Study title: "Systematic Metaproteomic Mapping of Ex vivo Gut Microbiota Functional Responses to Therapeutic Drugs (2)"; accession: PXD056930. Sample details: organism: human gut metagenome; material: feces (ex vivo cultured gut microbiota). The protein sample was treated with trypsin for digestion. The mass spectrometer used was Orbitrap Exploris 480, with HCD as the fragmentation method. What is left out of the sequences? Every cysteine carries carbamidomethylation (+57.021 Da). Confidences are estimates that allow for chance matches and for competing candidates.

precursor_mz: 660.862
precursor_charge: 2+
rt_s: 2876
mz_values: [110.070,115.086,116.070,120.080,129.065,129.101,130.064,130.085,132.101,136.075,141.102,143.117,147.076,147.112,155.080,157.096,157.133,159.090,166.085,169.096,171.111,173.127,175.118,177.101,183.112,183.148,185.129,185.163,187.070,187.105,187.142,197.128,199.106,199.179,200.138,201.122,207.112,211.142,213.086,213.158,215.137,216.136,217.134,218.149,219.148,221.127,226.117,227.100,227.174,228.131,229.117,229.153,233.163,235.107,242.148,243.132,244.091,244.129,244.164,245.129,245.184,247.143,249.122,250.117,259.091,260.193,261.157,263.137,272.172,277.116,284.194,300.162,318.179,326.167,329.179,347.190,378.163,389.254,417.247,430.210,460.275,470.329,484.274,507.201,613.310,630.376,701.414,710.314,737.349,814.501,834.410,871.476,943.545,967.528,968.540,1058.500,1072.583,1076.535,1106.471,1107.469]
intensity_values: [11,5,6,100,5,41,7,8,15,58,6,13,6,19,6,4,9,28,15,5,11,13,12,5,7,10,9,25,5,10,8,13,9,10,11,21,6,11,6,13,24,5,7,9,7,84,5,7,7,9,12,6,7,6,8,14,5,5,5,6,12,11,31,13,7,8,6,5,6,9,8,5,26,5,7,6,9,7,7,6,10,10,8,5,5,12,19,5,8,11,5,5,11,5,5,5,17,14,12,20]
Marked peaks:
y_1: 147.11
y_2: 218.15
y_3: 347.19
y_4: 460.28
y_6: 630.38
y_7: 701.41
y_8: 814.50
y_9: 943.55
y_10: 1072.58
b_2: 249.12
b_3: 378.16
b_4: 507.20
y_1-H2O: 129.10
y_1-NH3: 130.09
y_2-H2O: 200.14
y_2-NH3: 201.12
y_3-H2O: 329.18
a_2: 221.13
int. LAG: 242.15
int. GII: 284.19
F immonium: 120.08
Possible sequences:
- TFEELAGIIEAK (90%)
Mods: none; Molecular formula: C60H97N13O20; Calculated monoisotopic mass: 1319.6973 Da; Explained intensity: 37%; Measured neutral mass: 1319.709 Da; Peptide ends: one end was not made by the enzyme; Stretches of unproven order: T1-F2, G7-I8